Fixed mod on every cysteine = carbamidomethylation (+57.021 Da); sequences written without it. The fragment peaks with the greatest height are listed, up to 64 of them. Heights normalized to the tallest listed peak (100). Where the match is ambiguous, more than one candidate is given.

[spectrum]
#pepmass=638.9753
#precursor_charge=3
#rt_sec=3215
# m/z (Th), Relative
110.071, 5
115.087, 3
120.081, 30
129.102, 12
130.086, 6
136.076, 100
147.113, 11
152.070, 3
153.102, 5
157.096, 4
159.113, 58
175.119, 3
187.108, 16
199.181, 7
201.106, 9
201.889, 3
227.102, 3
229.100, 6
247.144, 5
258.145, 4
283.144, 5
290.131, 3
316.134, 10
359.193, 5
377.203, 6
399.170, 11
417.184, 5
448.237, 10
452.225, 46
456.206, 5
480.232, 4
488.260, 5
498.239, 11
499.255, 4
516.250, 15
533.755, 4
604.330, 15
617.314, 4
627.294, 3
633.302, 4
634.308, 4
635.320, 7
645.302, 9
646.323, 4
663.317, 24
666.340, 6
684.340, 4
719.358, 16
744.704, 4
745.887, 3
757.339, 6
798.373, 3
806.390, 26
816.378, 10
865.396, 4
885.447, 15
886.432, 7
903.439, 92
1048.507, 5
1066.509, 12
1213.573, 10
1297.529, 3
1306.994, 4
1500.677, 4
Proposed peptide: SVPMSTVFYPSDGVATEK (prob. 95%)
Theoretical neutral mass: 1913.9081 Da
Error: -2.1 ppm
Source protein: Transketolase (Tkt, P40142)
Species: Mus musculus
Residues the ladder does not order: S1-V2, M4-V7, G13-V14, T16-E17
Explained peaks:
* 120.081 = immonium F
* 129.102 = y1-18
* 130.086 = y1-17
* 136.076 = immonium Y
* 147.113 = y1
* 157.096 = GV internal
* 159.113 = a2
* 187.108 = b2
* 201.106 = PM-28 internal
* 229.100 = PM internal
* 247.144 = VF internal
* 258.145 = y2-18
* 316.134 = PMS internal
* 359.193 = y3-18
* 377.203 = y3
* 448.237 = y4
* 452.225 = y9^2
* 456.206 = PSDGV internal
* 516.250 = PMSTV internal
* 533.755 = y10^2
* 604.330 = y6
* 633.302 = precursor-17^3
* 663.317 = PMSTVF internal
* 684.340 = b7-18
* 719.358 = y7
* 806.390 = y8
* 816.378 = y15^2
* 903.439 = y9
* 1048.507 = y10-18
* 1066.509 = y10
* 1213.573 = y11

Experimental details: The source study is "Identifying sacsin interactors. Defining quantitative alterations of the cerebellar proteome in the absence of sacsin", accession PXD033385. The study's record names Homo sapiens and Mus musculus. Sample conditions: strain: C57BL/6; material: cerebellum; genotype: Sacs knockout; extract: whole tissue lysate (8 M urea); method: Orbitrap Exploris 480. Proteins were digested with trypsin. Fragmentation by HCD.